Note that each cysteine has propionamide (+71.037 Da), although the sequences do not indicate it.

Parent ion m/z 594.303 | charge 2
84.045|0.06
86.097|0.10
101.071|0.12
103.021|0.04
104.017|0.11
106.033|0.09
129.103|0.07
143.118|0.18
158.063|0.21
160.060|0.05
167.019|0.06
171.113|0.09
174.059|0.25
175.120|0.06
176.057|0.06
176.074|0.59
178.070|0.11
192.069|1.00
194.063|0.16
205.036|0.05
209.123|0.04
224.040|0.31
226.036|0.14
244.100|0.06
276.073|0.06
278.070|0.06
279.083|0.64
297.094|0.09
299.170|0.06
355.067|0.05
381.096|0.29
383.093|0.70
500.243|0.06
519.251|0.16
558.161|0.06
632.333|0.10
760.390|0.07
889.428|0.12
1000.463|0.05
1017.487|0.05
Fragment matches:
mz,ion
84.05,E-H2O immonium
86.10,L/I immonium
101.07,Q immonium
143.12,a2
171.11,b2
175.12,y1
299.17,b3
500.24,y8-H2O^2
519.25,y4
632.33,y5
760.39,y6
889.43,y7
1000.46,y8-NH3
1017.49,y8
Candidate: GLQEQLSQER (almost certain, 99%)
Formula: C48H82N16O19 | Organism: Mus musculus | Measured neutral mass: 1186.591 Da | Order taken from the database: G1-L2, S7-E9

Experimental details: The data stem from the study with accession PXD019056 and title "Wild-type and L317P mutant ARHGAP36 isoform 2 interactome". Species: Mus musculus. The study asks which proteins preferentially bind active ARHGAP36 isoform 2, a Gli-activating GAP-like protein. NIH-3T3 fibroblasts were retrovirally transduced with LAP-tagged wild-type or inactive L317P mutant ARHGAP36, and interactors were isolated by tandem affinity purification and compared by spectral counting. Experimental condition: strain: NIH-3T3; material: fibroblast cells; treatment: retroviral transduction of ARHGAP36-LAP; time: 24 hours after transduction; medium: DMEM with 10% calf serum; extract: LAP tandem affinity purification (anti-GFP and S-protein beads), on-bead digest. Protein digestion was performed with trypsin.